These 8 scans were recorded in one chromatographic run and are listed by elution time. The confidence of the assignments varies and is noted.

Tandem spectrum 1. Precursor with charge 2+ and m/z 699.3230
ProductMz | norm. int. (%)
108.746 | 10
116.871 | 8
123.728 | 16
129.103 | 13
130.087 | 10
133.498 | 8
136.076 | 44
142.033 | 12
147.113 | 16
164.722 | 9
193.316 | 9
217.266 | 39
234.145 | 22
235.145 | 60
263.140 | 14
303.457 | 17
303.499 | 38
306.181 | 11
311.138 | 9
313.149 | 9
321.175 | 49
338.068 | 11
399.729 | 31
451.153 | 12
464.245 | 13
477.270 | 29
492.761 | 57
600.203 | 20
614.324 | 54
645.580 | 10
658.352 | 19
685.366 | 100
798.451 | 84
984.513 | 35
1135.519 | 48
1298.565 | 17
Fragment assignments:
y1 +K 147.113
y2 +S 234.145
y3 +S 321.175
y5 +GV 477.270
y6 +H 614.324
y7 +A 685.366
y8 +I 798.451
y8(2+) 399.729
y9(2+) +E 464.245
y10 +G 984.513
y10(2+) 492.761
y11 +C[+47.9847] 1135.519
y12 +Y 1298.565
b2 +VY 263.140
b5 +C[+47.9847]GE 600.203
y1-H2O 129.103
y1-NH3 130.087
a2 235.145
internal C[+47.9847]GE 338.068
internal C[+47.9847]GEI 451.153
Y immonium 136.076
Ranking:
1. VYC[+47.9847]GEIAHGVSSK, probability 0.40

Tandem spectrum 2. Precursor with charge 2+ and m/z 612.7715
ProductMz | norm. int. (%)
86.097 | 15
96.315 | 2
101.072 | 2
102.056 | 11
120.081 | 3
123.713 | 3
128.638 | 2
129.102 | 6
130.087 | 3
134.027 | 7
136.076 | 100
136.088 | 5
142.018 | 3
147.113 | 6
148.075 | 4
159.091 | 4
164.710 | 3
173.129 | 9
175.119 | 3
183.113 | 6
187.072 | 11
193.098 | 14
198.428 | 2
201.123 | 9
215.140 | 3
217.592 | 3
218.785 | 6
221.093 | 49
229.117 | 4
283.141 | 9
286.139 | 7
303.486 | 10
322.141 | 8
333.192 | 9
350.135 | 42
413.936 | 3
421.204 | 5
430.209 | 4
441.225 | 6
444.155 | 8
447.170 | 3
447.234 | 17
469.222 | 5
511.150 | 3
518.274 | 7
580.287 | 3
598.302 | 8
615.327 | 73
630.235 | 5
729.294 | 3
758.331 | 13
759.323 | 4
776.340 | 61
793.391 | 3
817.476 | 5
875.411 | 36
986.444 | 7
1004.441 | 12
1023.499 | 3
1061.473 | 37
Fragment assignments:
y1 +K 147.113
y2 +W 333.192
y3 +N 447.234
y4 +A 518.274
y5 +P 615.327
y6 +C[+58.0055] 776.340
y7 +V 875.411
y9 +GE 1061.473
b2 +YG 221.093
b3 +E 350.135
y1-H2O 129.102
y1-NH3 130.087
y3-NH3 430.209
y5-NH3 598.302
y8-H2O 986.444
a2 193.098
a3 322.141
internal GE 187.072
internal EV-CO 201.123
internal EV 229.117
internal PAN 283.141
internal GEV 286.139
internal C[+58.0055]PAN 444.155
internal PANW 469.222
E immonium 102.056
Y immonium 136.076
W immonium 159.091
Ranking:
1. YGEVC[+58.0055]PANWK, probability 0.90

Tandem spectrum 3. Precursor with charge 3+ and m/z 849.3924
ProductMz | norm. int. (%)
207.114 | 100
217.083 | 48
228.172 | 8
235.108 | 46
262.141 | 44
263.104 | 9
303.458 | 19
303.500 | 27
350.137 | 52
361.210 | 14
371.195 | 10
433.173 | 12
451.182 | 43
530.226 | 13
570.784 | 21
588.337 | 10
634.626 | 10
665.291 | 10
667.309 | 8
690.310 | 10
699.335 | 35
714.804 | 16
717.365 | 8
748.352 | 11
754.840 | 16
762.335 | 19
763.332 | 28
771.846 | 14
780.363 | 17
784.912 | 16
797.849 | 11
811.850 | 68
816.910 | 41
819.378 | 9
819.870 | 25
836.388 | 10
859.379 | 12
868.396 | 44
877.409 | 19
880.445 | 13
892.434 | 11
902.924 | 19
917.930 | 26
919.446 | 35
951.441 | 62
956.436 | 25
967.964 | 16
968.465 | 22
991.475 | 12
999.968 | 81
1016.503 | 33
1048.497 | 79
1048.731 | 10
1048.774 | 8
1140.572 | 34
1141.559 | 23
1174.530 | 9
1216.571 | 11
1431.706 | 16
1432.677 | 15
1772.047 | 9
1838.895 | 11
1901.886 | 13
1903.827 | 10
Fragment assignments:
y2 +KD 262.141
y3 +V 361.210
y5 +NI 588.337
y7 +YE 880.445
y9 +PY 1140.572
y9(2+) 570.784
y12 +PGH 1431.706
y15(2+) +PM(+15.99)E 902.924
y16 +P 1901.886
y16(2+) 951.441
y17(2+) +P 999.968
y18(2+) +P 1048.497
b2 +SF 235.108
b3 +D 350.137
b4 +T 451.182
y16-CH4SO(2+) 919.446
y18-CH4SO(2+) 1016.503
b4-H2O 433.173
b5-H2O 530.226
a2 207.114
internal DT 217.083
internal VK 228.172
internal FD 263.104
internal PYYENI 780.363
Ranking:
1. SFDTPPPPM(+15.99)EPGHPYYENIVKD, probability 0.95
Monoisotopic mass: 2545.1471 Da
Mass error: +3.2 ppm
Backbone bonds with an ion: 12 of 21

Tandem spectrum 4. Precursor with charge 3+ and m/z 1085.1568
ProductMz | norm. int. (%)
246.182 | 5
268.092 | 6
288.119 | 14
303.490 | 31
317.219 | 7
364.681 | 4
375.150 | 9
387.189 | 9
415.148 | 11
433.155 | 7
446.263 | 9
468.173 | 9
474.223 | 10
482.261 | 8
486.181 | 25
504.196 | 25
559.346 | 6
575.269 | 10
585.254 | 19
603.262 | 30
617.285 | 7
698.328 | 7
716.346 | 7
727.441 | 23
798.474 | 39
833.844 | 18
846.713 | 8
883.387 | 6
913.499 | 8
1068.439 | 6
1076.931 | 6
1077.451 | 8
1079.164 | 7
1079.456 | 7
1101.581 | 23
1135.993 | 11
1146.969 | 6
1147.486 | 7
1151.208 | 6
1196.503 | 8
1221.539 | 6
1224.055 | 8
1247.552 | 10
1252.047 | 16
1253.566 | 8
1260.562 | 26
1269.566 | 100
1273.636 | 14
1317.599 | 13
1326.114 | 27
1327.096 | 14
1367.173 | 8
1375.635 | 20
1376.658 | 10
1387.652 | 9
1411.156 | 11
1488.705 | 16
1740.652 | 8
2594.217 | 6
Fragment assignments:
y2 +VK 246.182
y3 +A 317.219
y4 +E 446.263
y5 +I 559.346
y7 +PA 727.441
y8 +A 798.474
y9 +D 913.499
y11 +ST 1101.581
y13 +GD 1273.636
y14 +N 1387.652
y15 +T 1488.705
y22(2+) 1135.993
y25(2+) +PAV 1269.566
y26(2+) +L 1326.114
y27(2+) +V 1375.635
y28(2+) +A 1411.156
b4 433.155
b5 +A 504.196
b6 +V 603.262
b7 +L 716.346
y25-H2O(2+) 1260.562
y26-NH3(2+) 1317.599
b4-H2O 415.148
b5-H2O 486.181
b6-H2O 585.254
b7-H2O 698.328
a6 575.269
prec-H2O(3+) 1079.164
internal SEA 288.119
internal SSEA 375.150
internal SEAV 387.189
internal PAIEA 482.261
Ranking:
1. ESSEAVLPAVENGSEEVTNGDSTDAPAIEAVK and a calcium ion in place of two protons (+37.947 Da), position not fixed by the fragments, probability 0.90

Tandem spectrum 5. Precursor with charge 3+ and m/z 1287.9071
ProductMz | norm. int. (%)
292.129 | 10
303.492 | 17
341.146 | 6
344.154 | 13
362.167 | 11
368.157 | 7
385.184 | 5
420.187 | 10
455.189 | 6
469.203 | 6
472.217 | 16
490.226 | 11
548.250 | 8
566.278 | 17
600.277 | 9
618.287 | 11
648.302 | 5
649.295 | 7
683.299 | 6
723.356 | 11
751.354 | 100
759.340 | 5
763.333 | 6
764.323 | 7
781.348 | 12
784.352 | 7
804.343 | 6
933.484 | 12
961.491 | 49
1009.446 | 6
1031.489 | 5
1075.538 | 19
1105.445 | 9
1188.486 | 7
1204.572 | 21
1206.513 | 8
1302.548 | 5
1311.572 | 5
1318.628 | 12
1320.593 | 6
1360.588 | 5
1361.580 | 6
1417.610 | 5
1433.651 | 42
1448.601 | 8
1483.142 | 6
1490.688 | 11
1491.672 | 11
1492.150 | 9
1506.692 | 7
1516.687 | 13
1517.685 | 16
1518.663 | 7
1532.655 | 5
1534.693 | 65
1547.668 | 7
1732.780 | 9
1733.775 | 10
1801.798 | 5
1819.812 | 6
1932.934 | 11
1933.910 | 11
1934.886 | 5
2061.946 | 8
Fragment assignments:
y4 362.167
y5 +Q 490.226
y6 +Q 618.287
y7 +Y 781.348
y9 +EV 1009.446
b4 566.278
b6 +GQ 751.354
b8 +PI 961.491
b9 +N 1075.538
b10 +E 1204.572
b11 +N 1318.628
b12 +D 1433.651
b13 +T 1534.693
b15 +PT 1732.780
b16 +S 1819.812
b17 +L 1932.934
b18 +E 2061.946
b18(2+) 1031.489
b26(2+) 1491.672
y4-H2O 344.154
y5-H2O 472.217
y6-H2O 600.277
y7-H2O 763.333
y7-NH3 764.323
y12-H2O 1320.593
y14-H2O 1506.692
b13-H2O 1516.687
b13-NH3 1517.685
b13-NH3(2+) 759.340
b16-H2O 1801.798
b23-NH3(2+) 1311.572
b24-H2O(2+) 1361.580
b26-NH3(2+) 1483.142
b27-NH3(2+) 1532.655
a6 723.356
internal YQ 292.129
internal QQQ 385.184
internal YQQ 420.187
internal YQQQ 548.250
internal PINEND 683.299
b15 M+1 1733.775
Ranking:
1. FRFDGQPINENDTPTSLEM(+15.99)EEGDTIEVYQQQTGG, probability 0.99
Monoisotopic mass: 3860.6959 Da
Mass error: +0.9 ppm
Backbone bonds with an ion: 18 of 33

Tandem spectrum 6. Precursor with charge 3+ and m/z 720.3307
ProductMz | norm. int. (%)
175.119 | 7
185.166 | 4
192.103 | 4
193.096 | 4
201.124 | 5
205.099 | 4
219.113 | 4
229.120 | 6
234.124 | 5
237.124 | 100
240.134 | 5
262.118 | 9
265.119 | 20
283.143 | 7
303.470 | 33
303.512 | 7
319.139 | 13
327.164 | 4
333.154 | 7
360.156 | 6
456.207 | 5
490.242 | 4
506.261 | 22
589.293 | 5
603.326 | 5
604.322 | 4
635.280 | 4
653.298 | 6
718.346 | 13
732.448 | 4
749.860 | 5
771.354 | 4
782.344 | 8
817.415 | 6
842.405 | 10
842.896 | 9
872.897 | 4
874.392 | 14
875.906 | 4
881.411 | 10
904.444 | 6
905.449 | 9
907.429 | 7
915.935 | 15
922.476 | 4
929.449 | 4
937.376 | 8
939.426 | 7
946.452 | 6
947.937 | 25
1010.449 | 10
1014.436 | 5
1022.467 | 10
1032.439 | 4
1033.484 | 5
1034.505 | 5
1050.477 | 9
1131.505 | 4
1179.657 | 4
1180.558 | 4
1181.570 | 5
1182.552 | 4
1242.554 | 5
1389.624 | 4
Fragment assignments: none
Ranking: no reliable match

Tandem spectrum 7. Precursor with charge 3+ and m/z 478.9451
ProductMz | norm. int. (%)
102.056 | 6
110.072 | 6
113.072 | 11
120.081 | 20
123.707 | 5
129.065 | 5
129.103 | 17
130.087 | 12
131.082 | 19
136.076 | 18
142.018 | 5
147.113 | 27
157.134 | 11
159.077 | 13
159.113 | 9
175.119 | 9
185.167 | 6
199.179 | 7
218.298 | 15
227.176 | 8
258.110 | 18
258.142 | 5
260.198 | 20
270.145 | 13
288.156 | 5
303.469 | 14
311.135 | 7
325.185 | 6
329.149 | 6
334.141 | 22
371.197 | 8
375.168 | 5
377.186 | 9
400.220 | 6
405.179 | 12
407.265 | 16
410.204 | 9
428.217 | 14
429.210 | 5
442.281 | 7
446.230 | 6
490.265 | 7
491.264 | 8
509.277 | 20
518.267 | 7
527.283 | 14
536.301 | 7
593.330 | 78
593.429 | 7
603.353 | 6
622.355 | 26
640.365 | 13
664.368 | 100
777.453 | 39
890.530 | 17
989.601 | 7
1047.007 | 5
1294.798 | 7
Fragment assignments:
y1 +K 147.113
y2 +L 260.198
y3 +F 407.265
y5 +GE 593.330
y6 +A 664.368
y7 +L 777.453
y8 +L 890.530
y9 +V 989.601
b2 +GT 159.077
b5 +TSV 446.230
y1-H2O 129.103
y1-NH3 130.087
b4-H2O 329.149
b5-H2O 428.217
b6-H2O 527.283
b7-H2O 640.365
a2 131.082
internal AG 129.065
internal LL-CO 199.179
internal LL 227.176
internal AGE 258.110
internal TSV-H2O 270.145
internal TSV 288.156
internal GEF 334.141
internal AGEF 405.179
E immonium 102.056
F immonium 120.081
Ranking:
1. GTTSVVLLAGEFLK, probability 0.99
Monoisotopic mass: 1433.8130 Da
Mass error: +0.3 ppm
Backbone bonds with an ion: 9 of 13

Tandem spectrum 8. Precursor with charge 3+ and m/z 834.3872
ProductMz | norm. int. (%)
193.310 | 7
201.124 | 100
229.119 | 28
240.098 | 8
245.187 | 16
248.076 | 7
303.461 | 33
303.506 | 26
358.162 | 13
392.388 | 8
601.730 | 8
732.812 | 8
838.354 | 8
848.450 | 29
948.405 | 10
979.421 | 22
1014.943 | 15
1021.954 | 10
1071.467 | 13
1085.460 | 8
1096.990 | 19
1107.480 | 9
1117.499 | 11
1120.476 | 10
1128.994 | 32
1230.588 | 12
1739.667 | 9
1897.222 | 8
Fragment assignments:
y2 +LI 245.187
b2 +DI 229.119
b3 +E 358.162
b13(2+) 838.354
b16(2+) +PAN 979.421
b19(2+) +IAD 1128.994
b9-H2O 1117.499
b10-H2O 1230.588
b19-NH3(2+) 1120.476
a2 201.124
Ranking:
1. DIEQFYHTTIEEM(+15.99)PANIADLI plus a sodium ion in place of a proton (+21.982 Da), site not determined, probability 0.40

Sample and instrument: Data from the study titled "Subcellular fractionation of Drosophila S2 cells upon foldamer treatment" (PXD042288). Taxon: Drosophila melanogaster. Recorded for this sample: material: cultured cells; medium: Schneider's Drosophila medium; time: 48 h. Peptides were generated by digestion with trypsin. Instrument: Q Exactive HF; fragmentation: HCD.